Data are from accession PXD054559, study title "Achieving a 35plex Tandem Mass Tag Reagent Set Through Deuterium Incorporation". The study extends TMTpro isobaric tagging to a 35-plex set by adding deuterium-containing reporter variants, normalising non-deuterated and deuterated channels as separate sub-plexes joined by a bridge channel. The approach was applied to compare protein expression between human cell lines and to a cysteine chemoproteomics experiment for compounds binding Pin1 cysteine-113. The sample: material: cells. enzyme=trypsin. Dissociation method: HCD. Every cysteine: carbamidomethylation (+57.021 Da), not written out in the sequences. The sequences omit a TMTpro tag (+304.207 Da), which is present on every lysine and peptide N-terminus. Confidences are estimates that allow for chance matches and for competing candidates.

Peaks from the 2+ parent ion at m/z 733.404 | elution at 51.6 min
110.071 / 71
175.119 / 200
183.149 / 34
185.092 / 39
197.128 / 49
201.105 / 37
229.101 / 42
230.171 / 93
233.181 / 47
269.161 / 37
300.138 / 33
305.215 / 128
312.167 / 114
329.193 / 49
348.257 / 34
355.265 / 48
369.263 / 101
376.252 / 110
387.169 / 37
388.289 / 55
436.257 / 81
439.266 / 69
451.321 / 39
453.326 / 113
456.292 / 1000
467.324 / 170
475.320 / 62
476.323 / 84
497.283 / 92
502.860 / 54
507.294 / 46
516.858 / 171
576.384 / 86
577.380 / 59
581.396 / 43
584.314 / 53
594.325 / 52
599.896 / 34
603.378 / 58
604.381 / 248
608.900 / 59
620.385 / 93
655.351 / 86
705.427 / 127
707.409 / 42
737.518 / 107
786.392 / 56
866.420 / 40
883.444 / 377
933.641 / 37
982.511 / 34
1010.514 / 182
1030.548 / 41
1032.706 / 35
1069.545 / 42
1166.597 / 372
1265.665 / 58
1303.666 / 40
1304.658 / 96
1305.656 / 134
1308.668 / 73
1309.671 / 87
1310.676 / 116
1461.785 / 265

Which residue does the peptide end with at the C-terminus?
Arginine, R.

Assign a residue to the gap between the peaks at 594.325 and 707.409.
Peak-to-peak difference 113.084; matches leucine or isoleucine (L/I), residue mass 113.084.

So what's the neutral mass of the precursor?
Neutral mass = 2 × (m/z − 1.00728) = 1464.793 Da.

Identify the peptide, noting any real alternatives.
1. MASLTSDPLAR 99%

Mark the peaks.
y1 at 175.119; y4 at 456.292; y10 at 1030.548; b1 at 436.257; b2 at 507.294; b3 at 594.325; b4 at 707.409; b7 at 1010.514; y4-NH3 at 439.266; whole tag at 305.215

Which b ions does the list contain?
b1, b2, b3, b4 and b7.

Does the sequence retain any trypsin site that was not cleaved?
The peptide contains none.

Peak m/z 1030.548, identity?
Ion y10 is the peak at m/z 1030.548: the last 10 residues (ASLTSDPLAR), charge 1+.